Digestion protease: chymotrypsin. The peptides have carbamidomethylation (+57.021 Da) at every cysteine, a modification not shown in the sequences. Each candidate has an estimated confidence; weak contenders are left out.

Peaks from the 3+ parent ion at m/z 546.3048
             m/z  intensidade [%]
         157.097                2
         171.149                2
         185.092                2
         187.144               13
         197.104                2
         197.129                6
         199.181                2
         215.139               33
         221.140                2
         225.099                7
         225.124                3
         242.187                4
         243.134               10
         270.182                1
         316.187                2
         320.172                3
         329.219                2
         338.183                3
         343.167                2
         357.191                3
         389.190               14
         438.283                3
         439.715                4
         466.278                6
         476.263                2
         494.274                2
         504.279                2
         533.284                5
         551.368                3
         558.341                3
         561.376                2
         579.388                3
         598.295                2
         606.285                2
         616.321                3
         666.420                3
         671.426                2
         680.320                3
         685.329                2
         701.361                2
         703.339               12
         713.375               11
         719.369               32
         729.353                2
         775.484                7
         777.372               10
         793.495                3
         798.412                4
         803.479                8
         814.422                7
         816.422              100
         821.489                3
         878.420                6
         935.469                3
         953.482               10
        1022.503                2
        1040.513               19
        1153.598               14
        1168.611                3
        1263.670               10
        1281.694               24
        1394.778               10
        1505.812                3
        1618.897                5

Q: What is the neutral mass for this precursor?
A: From (m/z − 1.00728) × 3 we get 1635.893 Da.

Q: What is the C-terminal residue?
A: Leucine or isoleucine, written L/I.

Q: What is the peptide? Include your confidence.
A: ELIKISHPSQRESL (confidence 99%)

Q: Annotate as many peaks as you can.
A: 157.097 int. PS-CO | 185.092 int. PS | 197.104 int. SH-CO | 215.139 a2 | 225.099 int. SH | 225.124 b2-H2O | 242.187 int. IK | 243.134 b2 | 320.172 int. ISH-H2O | 329.219 int. KIS | 338.183 int. ISH | 466.278 int. KISH | 504.279 y4 | 579.388 b5-H2O | 598.295 int. PSQRE | 666.420 b6-H2O | 685.329 int. PSQRES | 701.361 y6-H2O | 719.369 y6 | 793.495 a7 | 798.412 y7-H2O | 803.479 b7-H2O | 816.422 y7 | 821.489 b7 | 935.469 y8-H2O | 953.482 y8 | 1022.503 y9-H2O | 1040.513 y9 | 1153.598 y10 | 1281.694 y11 | 1394.778 y12 | 1505.812 b13

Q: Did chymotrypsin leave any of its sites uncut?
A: missed=1; after L2.

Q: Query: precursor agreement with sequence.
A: The m/z should be 546.3054 in theory, so the error is -1.1 ppm.

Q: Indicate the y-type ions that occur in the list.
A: y4, y6, y7, y8, y9, y10, y11 and y12.

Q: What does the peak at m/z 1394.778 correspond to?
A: m/z 1394.778, ion y12, the last 12 residues (IKISHPSQRESL), charge 1+.